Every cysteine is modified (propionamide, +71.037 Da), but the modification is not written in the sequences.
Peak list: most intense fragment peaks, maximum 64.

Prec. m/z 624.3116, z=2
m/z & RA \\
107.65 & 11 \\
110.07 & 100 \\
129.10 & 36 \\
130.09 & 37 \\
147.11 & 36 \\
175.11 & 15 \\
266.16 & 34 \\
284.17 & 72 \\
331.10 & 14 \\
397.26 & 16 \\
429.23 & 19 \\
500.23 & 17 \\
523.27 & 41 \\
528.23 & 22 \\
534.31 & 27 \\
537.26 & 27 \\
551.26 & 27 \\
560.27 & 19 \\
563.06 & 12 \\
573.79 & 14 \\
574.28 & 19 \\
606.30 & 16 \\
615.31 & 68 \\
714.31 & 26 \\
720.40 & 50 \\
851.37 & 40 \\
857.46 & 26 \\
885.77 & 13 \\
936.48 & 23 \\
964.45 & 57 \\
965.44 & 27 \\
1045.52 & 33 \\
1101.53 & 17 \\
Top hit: TTGMHWHIHK
ID confidence: high
Modified residues: none
Elemental formula: C56H82N18O13S
Theoretical neutral mass: 1246.6029 Da
Precursor mass error: +4.6 ppm
Bonds covered: 8 of 9
Order taken from the database: G3-M4
Annotation: 110.07 imm H, 129.10 y1-H2O+, 130.09 y1-NH3+, 147.11 y1+, 175.11 a2+, 266.16 y2-H2O+, 284.17 y2+, 397.26 y3+, 429.23 y6++, 500.23 a5+, 523.27 y8++, 528.23 b5+, 534.31 y4+, 551.26 b9++, 573.79 y9++, 615.31 precursor-H2O++, 714.31 b6+, 720.40 y5+, 851.37 b7+, 857.46 y6+, 964.45 b8+, 1045.52 y8+

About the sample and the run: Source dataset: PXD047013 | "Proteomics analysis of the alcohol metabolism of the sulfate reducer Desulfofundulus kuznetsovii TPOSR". The sample originates from Desulfofundulus sp. TPOSR. enzyme=trypsin. Data were collected with HCD fragmentation on Orbitrap Exploris 480.